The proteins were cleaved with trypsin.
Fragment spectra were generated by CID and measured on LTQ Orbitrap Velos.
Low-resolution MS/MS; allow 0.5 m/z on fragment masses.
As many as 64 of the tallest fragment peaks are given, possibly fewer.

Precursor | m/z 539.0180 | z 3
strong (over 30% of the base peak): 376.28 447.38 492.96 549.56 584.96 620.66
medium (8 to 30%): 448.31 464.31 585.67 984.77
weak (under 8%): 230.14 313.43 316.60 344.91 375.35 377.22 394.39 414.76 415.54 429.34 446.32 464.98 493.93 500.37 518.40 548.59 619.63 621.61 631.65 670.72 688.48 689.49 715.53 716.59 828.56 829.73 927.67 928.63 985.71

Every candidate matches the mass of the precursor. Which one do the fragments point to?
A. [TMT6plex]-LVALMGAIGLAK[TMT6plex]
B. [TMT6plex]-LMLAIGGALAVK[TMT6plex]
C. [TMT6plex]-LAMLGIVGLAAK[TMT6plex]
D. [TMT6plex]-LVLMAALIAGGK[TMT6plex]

Option C.

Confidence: very high, 99%
Ions assigned: {"376.28": "y1", "377.22": "y1 isotope", "394.39": "y6++", "414.76": "b6++", "429.34": "y2-H2O", "447.38": "y2", "448.31": "y2 isotope", "464.31": "b7++", "492.96": "b8++", "500.37": "y3-H2O", "518.40": "y3", "549.56": "b9++", "584.96": "b10++", "620.66": "b11++", "631.65": "y4", "688.48": "y5", "689.49": "y5 isotope", "715.53": "b5", "716.59": "b5 isotope", "828.56": "b6", "829.73": "b6 isotope", "927.67": "b7", "928.63": "b7 isotope", "984.77": "b8", "985.71": "b8 isotope"}